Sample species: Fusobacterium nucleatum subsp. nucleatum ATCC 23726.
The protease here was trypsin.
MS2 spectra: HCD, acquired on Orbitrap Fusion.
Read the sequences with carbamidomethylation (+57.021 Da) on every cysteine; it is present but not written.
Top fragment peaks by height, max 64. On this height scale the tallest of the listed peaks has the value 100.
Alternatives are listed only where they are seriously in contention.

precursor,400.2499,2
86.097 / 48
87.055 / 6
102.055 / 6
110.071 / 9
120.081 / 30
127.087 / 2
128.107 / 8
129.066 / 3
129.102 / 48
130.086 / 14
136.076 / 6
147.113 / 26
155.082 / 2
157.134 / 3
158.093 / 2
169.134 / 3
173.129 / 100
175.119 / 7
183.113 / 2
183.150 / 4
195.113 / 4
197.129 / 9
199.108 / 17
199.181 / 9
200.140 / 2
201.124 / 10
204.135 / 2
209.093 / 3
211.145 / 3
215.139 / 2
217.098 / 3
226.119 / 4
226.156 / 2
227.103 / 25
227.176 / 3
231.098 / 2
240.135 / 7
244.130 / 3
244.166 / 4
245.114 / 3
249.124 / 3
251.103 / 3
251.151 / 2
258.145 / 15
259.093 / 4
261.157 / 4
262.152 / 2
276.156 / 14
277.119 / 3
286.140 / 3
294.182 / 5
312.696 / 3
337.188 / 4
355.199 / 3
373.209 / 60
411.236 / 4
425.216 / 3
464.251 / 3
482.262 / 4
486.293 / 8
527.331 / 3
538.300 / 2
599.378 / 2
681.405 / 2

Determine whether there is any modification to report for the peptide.
No modification to report.

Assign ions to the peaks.
147.113 y1, 276.156 y2, 373.209 y3, 486.293 y4, 599.378 y5, 201.124 b2, 129.102 y1-H2O, 130.086 y1-NH3, 258.145 y2-H2O, 355.199 y3-H2O, 183.113 b2-H2O, 173.129 a2, 183.150 int LP-CO, 199.108 int PE-CO, 199.181 int II-CO, 209.093 int PE-H2O, 211.145 int LP, 227.103 int PE, 227.176 int II, 86.097 immonium L/I, 102.055 immonium E

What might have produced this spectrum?
SIILPEK
Chance of being right: 90%
Close rivals: SLILPEK, 10%